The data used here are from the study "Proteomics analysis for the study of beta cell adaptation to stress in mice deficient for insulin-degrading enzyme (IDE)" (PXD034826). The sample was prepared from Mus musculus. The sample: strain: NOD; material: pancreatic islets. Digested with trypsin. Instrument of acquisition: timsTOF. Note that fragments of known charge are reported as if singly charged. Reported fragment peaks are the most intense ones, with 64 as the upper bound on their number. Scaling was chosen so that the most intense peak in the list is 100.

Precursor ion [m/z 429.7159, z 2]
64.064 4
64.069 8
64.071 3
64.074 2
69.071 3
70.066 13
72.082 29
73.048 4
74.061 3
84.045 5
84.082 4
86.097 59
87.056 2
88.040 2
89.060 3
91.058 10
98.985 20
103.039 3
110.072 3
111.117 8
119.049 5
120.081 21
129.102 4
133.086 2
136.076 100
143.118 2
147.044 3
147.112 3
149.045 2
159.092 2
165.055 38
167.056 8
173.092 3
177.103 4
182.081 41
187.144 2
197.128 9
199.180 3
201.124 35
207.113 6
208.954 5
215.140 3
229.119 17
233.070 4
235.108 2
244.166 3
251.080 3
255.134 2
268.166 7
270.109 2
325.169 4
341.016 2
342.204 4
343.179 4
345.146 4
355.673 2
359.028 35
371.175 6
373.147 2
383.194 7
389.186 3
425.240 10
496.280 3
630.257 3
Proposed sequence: DLLTAYY
Confidence: 0.80
Could also be: anything else 0.20
Neutral mass: 857.417 Da
Identified fragments:
m/z 182.08: y1 +Y
m/z 345.15: y2 +Y
m/z 229.12: b2 +DL
m/z 342.20: b3 +L
m/z 425.24: b4-H2O
m/z 496.28: b5-H2O
m/z 88.04: a1
m/z 201.12: a2
m/z 173.09: int(TA)
m/z 187.14: int(LT-CO)
m/z 197.13: int(LT-H2O)
m/z 207.11: int(AY-CO)
m/z 215.14: int(LT)
m/z 235.11: int(AY)
m/z 74.06: imm T
m/z 86.10: imm L/I
m/z 136.08: imm Y